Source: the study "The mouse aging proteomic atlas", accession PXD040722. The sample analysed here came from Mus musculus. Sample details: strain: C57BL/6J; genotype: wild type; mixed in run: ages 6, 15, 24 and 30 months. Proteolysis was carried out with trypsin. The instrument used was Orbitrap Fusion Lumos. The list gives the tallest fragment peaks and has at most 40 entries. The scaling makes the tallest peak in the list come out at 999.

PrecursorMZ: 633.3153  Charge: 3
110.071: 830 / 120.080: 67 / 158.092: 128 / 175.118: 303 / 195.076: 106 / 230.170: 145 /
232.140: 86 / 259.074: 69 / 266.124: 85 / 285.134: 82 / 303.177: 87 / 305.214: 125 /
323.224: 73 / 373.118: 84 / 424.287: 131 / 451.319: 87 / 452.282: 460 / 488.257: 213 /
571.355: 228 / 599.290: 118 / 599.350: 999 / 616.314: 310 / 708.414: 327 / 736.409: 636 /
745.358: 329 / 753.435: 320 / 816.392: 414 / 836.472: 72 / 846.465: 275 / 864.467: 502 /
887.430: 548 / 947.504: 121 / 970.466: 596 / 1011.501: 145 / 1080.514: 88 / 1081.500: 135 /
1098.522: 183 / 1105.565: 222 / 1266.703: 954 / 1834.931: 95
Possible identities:
- [+304.2071]-FFHQM[+15.9949]AAEQGQAGR | very strong, 99%
Chemical formula: C76[13C]7H125N23[15N]2O24S | Calculated mass: 1896.9226 Da | Error: +0.8 ppm | Share of listed intensity explained: 75% | Bond coverage: 12 of 13 | From protein: Proline dehydrogenase 1, mitochondrial (Prodh, Q9WU79) | Location: 256-269 | Organism: Mus musculus | Order not fixed by the main ion series: G10-Q11
Explained peaks: imm H = 110.07, imm F = 120.08, y1-NH3 = 158.09, y1 = 175.12, y2 = 232.14, internal HQ = 266.12, internal FH = 285.13, y3 = 303.18, whole tag = 305.21, a1 = 424.29, b1 = 452.28, y5 = 488.26, a2 = 571.36, y6-NH3 = 599.29, b2 = 599.35, y6 = 616.31, a3 = 708.41, b3 = 736.41, y7 = 745.36, y8 = 816.39, a4 = 836.47, b4 = 864.47, y9 = 887.43, b5-CH4SO = 947.50, y10-CH4SO = 970.47, b5 = 1011.50, y11-CH4SO = 1098.52